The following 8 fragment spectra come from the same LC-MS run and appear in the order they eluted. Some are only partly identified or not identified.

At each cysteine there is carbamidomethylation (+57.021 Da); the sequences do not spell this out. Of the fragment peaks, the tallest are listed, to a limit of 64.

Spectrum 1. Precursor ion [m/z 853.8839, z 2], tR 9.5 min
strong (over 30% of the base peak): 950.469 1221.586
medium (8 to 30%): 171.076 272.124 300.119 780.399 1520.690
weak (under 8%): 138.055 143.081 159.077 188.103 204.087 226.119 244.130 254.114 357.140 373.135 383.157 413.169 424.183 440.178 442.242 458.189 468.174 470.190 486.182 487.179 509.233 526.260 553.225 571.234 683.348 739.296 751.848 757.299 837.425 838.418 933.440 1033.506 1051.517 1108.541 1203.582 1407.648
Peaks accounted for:
442.242,y4
683.348,y7 +P(ox)GA
780.399,y8 +P
837.425,y9 +G
950.469,y10 +P(ox)
1051.517,y11 +T
526.260,y11²⁺
1108.541,y12 +G
1221.586,y13 +P(ox)
1407.648,y15 +GE
1520.690,y16 +P(ox)
300.119,b3 +GEP(ox)
357.140,b4 +G
486.182,b5 +E
757.299,b8 +P(ox)GT
933.440,y10-NH3
1033.506,y11-H2O
1203.582,y13-H2O
751.848,y16-H2O²⁺
468.174,b5-H2O
739.296,b8-H2O
159.077,a2
272.124,a3
458.189,a5
143.081,int P(ox)G-CO
171.076,int P(ox)G
413.169,int P(ox)GEP(ox)
470.190,int P(ox)GEP(ox)G
509.233,int P(ox)GPP(ox)GA
571.234,int P(ox)GEP(ox)GT
Best hit: GEP(ox)GEP(ox)GTP(ox)GPP(ox)GAP(ox)GPR (prob. 70%)

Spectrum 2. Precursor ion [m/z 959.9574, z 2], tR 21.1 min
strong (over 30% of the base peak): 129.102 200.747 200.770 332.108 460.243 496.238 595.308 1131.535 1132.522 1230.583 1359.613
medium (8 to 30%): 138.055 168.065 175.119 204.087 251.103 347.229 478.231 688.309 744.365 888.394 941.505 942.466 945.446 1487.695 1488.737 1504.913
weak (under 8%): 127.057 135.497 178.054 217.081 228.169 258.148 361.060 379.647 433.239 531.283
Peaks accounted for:
175.119,y1 +R
460.243,y4 +SPT
531.283,y5 +A
945.446,y9
1131.535,y11 +GE
1230.583,y12 +V
1359.613,y13 +E
1487.695,y14 +K
744.365,y14²⁺
217.081,b2 +SE
332.108,b3 +D
688.309,b6 +VKE
478.231,b9-H2O²⁺
228.169,int VK
Best hit: SEDVKEVGEGDELASPTR as its M+1 isotope (prob. 99%)
Chemical formula: C78H128N22O34
Bond coverage: 10 of 17

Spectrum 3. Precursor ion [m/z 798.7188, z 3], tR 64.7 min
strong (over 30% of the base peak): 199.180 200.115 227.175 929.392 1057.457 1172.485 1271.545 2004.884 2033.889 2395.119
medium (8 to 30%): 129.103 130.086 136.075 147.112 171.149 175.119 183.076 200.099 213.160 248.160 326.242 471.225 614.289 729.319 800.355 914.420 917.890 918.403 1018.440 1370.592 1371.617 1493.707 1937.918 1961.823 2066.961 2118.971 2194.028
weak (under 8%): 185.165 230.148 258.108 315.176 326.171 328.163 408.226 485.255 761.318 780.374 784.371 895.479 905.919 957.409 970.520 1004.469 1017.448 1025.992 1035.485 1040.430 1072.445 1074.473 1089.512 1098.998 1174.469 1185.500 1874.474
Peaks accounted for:
147.112,y1 +K
248.160,y2 +T
2066.961,y18
200.099,b2 +AQ
328.163,b3 +Q
761.318,b13²⁺
917.890,b16²⁺ +LAE
2033.889,b18 +QA
1017.448,b18²⁺
129.103,y1-H2O
130.086,y1-NH3
230.148,y2-H2O
970.520,y9-H2O
1089.512,y19-NH3²⁺
183.076,b2-NH3
Best hit: AQQELEEAEERADLAEQAITK with a sodium ion in place of a proton (+21.982 Da); the site is not settled (prob. 40%)

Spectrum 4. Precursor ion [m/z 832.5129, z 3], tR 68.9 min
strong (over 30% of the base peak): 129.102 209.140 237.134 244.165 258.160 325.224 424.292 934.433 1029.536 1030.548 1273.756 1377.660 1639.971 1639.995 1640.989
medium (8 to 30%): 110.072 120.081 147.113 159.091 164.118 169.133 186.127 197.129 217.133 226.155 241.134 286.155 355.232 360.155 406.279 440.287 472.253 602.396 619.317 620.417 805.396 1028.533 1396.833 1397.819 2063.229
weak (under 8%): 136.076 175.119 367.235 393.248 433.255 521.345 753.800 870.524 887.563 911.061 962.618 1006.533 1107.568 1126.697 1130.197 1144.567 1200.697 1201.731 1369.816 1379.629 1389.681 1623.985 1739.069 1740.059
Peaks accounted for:
147.113,y1 +K
244.165,y2 +P
440.287,y4 +PV
355.232,y7²⁺ +VAV
962.618,y9 +RP
1273.756,y12 +PVD
1639.995,y16
1739.069,y17 +V
1130.197,y22²⁺
753.800,y22³⁺
237.134,b2 +HV
433.255,b4 +PV
217.133,b4²⁺
1126.697,b22²⁺
129.102,y1-H2O
226.155,y2-H2O
325.224,y3-H2O
209.140,a2
367.235,int VPVA
393.248,int VPVP
424.292,int VPVK
521.345,int PVPVK
620.417,int PVPVKV
110.072,imm(H)
1640.989,y16+i
1740.059,y17+i
Best hit: HVPVPVKVPVAVPVDRPVAVPVPK (prob. 90%)
Chemical formula: C119H199N31O27
Precursor mass error: +0.7 ppm
Bond coverage: 10 of 23

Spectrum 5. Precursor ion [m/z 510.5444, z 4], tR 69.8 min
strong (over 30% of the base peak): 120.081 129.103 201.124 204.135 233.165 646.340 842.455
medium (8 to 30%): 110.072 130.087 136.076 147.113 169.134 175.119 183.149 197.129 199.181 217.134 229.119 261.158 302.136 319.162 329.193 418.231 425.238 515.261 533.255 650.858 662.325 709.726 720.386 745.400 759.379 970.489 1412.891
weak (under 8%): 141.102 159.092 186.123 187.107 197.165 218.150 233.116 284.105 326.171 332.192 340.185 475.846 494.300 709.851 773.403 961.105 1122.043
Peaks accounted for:
147.113,y1 +K
204.135,y2 +G
319.162,y3 +D
418.231,y4 +V
533.255,y5 +D
646.340,y6 +L
745.400,y7 +V
842.455,y8 +P
129.103,y1-H2O
130.087,y1-NH3
186.123,y2-H2O
187.107,y2-NH3
302.136,y3-NH3
425.238,int PVLD
120.081,imm(F)
Best hit: KIKPTTPFGQVPVLDVDGK (prob. 90%)
Chemical formula: C94H155N23O27
Precursor mass error: +1.1 ppm
Bond coverage: 8 of 18

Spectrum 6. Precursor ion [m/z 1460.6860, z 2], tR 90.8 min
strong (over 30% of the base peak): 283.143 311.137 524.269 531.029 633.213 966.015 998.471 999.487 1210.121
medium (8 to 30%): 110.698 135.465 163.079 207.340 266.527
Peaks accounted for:
524.269,y4
998.471,y8
311.137,b2 +YF
283.143,a2
Best hit: YFIEDEPISNSLNGINDPDYVETFK as its M+1 isotope (prob. 55%)

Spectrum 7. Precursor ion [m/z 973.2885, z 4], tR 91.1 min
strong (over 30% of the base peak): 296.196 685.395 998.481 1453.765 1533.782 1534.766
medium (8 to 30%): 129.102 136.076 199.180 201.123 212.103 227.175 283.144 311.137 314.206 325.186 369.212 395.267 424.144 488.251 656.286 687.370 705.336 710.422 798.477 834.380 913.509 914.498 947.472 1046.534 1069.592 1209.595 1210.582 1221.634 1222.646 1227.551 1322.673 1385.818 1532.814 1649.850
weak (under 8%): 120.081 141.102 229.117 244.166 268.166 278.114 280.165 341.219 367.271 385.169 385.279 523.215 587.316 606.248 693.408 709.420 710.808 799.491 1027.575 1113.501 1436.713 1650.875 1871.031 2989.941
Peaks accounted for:
685.395,y6
798.477,y7 +I
913.509,y8 +D
1069.592,y10 +GV
1453.765,y14
229.117,b2 +DL
1532.814,b16
1871.031,b20
1650.875,b35²⁺
1436.713,y14-NH3
201.123,a2
268.166,int PAV
296.196,int LLS-H2O
314.206,int LLS
369.212,int VAPT
385.169,int PSAE
Best hit: DLEGAPLLSAARPAVAPAVAPTVAPVPSAEGVDIPVSNIR as its M+2 isotope (prob. 60%)

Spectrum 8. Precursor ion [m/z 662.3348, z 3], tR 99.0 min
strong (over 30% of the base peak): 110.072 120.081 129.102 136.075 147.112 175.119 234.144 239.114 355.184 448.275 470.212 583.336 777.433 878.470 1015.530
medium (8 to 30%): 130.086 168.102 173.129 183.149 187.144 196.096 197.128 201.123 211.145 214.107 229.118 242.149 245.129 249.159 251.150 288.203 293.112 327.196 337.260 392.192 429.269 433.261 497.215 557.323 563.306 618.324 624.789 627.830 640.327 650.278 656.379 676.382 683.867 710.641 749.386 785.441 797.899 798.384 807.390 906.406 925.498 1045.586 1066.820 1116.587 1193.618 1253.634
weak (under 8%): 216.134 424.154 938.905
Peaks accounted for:
147.112,y1 +K
234.144,y2 +S
448.275,y4 +TL
563.306,y5 +D
676.382,y6 +L
777.433,y7 +T
1015.530,y9 +HT
1116.587,y10 +T
1253.634,y11 +H
683.867,y12²⁺ +L
129.102,y1-H2O
130.086,y1-NH3
216.134,y2-H2O
618.324,y11-H2O²⁺
110.072,imm(H)
Best hit: ELLDM(ox)LHTHTTLDTLSK as its M+1 isotope (prob. 90%)
Chemical formula: C85H142N22O30S
Bond coverage: 10 of 16

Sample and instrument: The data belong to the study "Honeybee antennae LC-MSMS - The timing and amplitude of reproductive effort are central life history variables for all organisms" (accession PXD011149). The sample derives from Apis mellifera. The study asks why honey bees selected for royal jelly production raise far more queens, focusing on sensory differences in nurse bees. Antennal proteomes of nurse bees from unselected Italian bees and royal jelly bees (3 colonies each) were compared by label-free quantification. The peptides come from proteins digested with trypsin. For these measurements the instrument was Q Exactive.